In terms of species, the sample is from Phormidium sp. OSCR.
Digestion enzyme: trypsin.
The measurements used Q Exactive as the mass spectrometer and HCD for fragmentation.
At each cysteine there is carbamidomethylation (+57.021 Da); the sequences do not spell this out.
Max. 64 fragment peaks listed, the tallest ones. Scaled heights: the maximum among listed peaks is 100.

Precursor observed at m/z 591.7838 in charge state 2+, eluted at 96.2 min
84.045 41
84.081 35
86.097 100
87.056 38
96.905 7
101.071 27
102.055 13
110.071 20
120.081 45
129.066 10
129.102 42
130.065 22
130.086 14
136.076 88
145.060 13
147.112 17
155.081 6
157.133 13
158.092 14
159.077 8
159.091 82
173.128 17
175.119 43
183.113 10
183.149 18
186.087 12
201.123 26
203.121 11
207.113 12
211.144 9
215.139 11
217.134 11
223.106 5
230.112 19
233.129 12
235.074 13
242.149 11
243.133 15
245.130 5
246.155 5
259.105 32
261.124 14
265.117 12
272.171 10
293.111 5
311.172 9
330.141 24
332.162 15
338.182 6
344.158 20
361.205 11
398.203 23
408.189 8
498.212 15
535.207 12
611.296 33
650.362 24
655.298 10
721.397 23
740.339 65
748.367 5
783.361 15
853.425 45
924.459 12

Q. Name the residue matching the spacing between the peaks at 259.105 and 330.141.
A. The peaks are 71.036 apart, matching alanine (A) with residue mass 71.037.

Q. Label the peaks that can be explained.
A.
immonium E-H2O 84.05
immonium L/I 86.10
immonium N 87.06
immonium E 102.06
immonium Y 136.08
b2+ 145.06
y1-NH3+ 158.09
y1+ 175.12
b3+ 259.11
b4+ 330.14
y2+ 338.18
y3+ 498.21
y4+ 611.30
y5+ 740.34
y6+ 853.43
y7+ 924.46

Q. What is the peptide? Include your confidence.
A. SGNALELCYR
P(correct): 0.99

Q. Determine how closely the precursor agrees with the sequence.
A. Calculated m/z 591.7822 implies an error of +2.7 ppm.

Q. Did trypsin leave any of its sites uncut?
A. None present.